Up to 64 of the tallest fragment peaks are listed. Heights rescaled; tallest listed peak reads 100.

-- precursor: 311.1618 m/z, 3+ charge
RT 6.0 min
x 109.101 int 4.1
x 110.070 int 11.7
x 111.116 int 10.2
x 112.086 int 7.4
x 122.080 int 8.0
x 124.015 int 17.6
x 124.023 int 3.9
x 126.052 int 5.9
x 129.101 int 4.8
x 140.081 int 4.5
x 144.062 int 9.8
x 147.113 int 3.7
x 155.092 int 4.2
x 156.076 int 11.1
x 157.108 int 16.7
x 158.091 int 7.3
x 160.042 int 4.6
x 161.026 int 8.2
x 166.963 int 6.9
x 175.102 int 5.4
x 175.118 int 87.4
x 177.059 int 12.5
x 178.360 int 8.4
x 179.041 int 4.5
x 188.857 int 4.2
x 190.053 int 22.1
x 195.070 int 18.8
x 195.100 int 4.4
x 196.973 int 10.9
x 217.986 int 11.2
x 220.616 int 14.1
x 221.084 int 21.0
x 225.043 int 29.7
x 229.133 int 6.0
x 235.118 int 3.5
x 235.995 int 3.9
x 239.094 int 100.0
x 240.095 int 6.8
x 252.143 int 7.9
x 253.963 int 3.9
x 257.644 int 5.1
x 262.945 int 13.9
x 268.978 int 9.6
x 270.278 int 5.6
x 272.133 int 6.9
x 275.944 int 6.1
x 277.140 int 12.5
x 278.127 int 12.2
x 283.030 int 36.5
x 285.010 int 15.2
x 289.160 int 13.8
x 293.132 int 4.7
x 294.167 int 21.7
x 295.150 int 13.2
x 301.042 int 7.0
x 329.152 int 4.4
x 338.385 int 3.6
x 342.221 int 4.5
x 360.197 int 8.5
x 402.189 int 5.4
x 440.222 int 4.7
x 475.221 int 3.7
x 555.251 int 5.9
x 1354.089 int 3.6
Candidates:
#1 KRGDDANR: very high, 99%
Mods: none
Elemental formula: C35H62N16O14
Calculated monoisotopic mass: 930.4631 Da
Mass error: +0.5 ppm
Backbone bonds with an ion: 6 of 7
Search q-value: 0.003
Neutral mass: 930.464 Da
Fragment ions:
x 109.101 int 4.1 id ?
x 110.070 int 11.7 id ?
x 111.116 int 10.2 id ?
x 112.086 int 7.4 id Imm-R-NH3
x 122.080 int 8.0 id ?
x 124.015 int 17.6 id ?
x 124.023 int 3.9 id ?
x 126.052 int 5.9 id ?
x 129.101 int 4.8 id ?
x 140.081 int 4.5 id ?
x 144.062 int 9.8 id ?
x 147.113 int 3.7 id ?
x 155.092 int 4.2 id ?
x 156.076 int 11.1 id ?
x 157.108 int 16.7 id y1-H2O
x 158.091 int 7.3 id y1-NH3
x 160.042 int 4.6 id ?
x 161.026 int 8.2 id ?
x 166.963 int 6.9 id ?
x 175.102 int 5.4 id ?
x 175.118 int 87.4 id y1
x 177.059 int 12.5 id ?
x 178.360 int 8.4 id ?
x 179.041 int 4.5 id ?
x 188.857 int 4.2 id ?
x 190.053 int 22.1 id ?
x 195.070 int 18.8 id ?
x 195.100 int 4.4 id ?
x 196.973 int 10.9 id ?
x 217.986 int 11.2 id ?
x 220.616 int 14.1 id b4-NH3(2+)
x 221.084 int 21.0 id ?
x 225.043 int 29.7 id ?
x 229.133 int 6.0 id b4(2+)
x 235.118 int 3.5 id ?
x 235.995 int 3.9 id ?
x 239.094 int 100.0 id ?
x 240.095 int 6.8 id ?
x 252.143 int 7.9 id ?
x 253.963 int 3.9 id ?
x 257.644 int 5.1 id ?
x 262.945 int 13.9 id ?
x 268.978 int 9.6 id ?
x 270.278 int 5.6 id ?
x 272.133 int 6.9 id y2-NH3
x 275.944 int 6.1 id ?
x 277.140 int 12.5 id ?
x 278.127 int 12.2 id b5-NH3(2+)
x 283.030 int 36.5 id ?
x 285.010 int 15.2 id ?
x 289.160 int 13.8 id y2
x 293.132 int 4.7 id ?
x 294.167 int 21.7 id ?
x 295.150 int 13.2 id ?
x 301.042 int 7.0 id ?
x 329.152 int 4.4 id int(RGD)
x 338.385 int 3.6 id ?
x 342.221 int 4.5 id b3
x 360.197 int 8.5 id y3
x 402.189 int 5.4 id y7(2+)
x 440.222 int 4.7 id b4-NH3
x 475.221 int 3.7 id y4
x 555.251 int 5.9 id b5-NH3
x 1354.089 int 3.6 id ?

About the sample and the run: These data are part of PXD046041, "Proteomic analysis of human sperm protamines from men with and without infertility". The sample material stems from Homo sapiens. Sample details: material: sperm; extract: acid-extracted protamines, gel bands of protamine 1 and 2. The proteins had been digested by trypsin. Recorded on Orbitrap Fusion Lumos.